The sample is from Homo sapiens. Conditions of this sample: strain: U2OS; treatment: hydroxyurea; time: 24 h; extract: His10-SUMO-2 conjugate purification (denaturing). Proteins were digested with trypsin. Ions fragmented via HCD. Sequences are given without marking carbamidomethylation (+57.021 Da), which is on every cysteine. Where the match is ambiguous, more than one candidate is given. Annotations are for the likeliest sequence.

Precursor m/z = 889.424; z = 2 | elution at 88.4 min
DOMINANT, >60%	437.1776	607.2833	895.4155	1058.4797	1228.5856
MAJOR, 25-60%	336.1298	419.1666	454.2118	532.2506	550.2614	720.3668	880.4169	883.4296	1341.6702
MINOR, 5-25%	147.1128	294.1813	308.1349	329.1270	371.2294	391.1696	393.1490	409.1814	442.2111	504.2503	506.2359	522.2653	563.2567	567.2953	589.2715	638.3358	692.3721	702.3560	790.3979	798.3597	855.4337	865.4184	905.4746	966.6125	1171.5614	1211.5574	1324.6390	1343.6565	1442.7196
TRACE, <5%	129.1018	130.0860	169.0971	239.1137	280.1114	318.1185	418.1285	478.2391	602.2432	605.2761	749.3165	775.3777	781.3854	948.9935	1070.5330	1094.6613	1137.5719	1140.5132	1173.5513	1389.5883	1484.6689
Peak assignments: 129.10 y1-H2O | 130.09 y1-NH3 | 147.11 y1 | 239.11 internal HT | 294.18 y2 | 308.13 a3 | 318.12 b3-H2O | 329.13 internal PCA | 336.13 b3 | 409.18 a4 | 419.17 b4-H2O | 437.18 b4 | 442.21 internal PCAI | 454.21 y3 | 522.27 a5 | 532.25 b5-H2O | 550.26 b5 | 567.30 y4 | 589.27 b6-H2O | 602.24 internal PCAIC | 607.28 b6 | 638.34 y5 | 692.37 a7 | 702.36 b7-H2O | 720.37 b7 | 781.39 y13-H2O++ | 790.40 y13++ | 798.36 y6 | 855.43 a8 | 865.42 b8-H2O | 880.42 precursor-H2O++ | 883.43 b8 | 895.42 y7 | 1058.48 y8 | 1140.51 b10 | 1171.56 y9 | 1211.56 b11 | 1228.59 y10 | 1324.64 b12 | 1341.67 y11 | 1442.72 y12 | 1484.67 b13
Plausible peptides:
1) [Gln->pyro-Glu]-QSHTLGIYPCAICFK [0.99]
Modified residues: cyclisation to pyroglutamate on the N-terminus
Monoisotopic mass: 1776.8327 Da
Bonds covered: 13 of 14
From protein: Zinc finger protein 646 (ZNF646, O15015)
Residues: 259-273
Neutral mass: 1776.833 Da
Order not shown by the fragments: Q1-S2